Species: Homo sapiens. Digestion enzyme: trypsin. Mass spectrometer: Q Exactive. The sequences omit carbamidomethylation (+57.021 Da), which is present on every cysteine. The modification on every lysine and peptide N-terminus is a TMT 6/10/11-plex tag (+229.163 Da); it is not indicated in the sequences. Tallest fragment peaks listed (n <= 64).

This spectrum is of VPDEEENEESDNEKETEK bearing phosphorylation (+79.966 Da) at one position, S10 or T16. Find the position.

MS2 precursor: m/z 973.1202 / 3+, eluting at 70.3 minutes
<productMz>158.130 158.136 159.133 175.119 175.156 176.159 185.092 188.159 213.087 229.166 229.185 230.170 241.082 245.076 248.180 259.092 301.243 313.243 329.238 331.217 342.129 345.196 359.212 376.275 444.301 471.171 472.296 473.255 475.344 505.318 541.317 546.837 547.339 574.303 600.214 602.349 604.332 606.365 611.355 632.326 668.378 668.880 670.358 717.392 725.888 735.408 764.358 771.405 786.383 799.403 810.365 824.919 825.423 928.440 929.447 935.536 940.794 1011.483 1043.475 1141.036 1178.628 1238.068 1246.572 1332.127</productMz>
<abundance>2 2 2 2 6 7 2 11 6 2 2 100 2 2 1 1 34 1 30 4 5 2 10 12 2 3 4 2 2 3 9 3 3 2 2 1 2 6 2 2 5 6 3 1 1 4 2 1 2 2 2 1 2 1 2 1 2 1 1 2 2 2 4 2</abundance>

The modified residue is S10: VPDEEENEES[Phospho]DNEKETEK. Ion(s) y3 at 606.365, y7^2+ at 668.378 and y4 at 735.408: match for S10, no match for T16.

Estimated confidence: very high, 99%
What each peak is: 230.17 [tag ion], 301.24 [a1], 329.24 [b1], 342.13 [PDE internal], 376.28 [y1], 471.17 [PDEE internal], 505.32 [y2], 541.32 [b3], 546.84 [y5^2+], 547.34 [y5^2+ 13C], 600.21 [PDEEE internal], 602.35 [y6-H2O^2+], 606.37 [y3], 611.36 [y6^2+], 668.38 [y7^2+], 668.88 [y7^2+ 13C], 670.36 [b4], 717.39 [y4-H2O], 725.89 [y8^2+], 735.41 [y4], 771.41 [a5], 799.40 [b5], 824.92 [y10-H3PO4^2+], 825.42 [y10-H3PO4^2+ 13C], 928.44 [b6]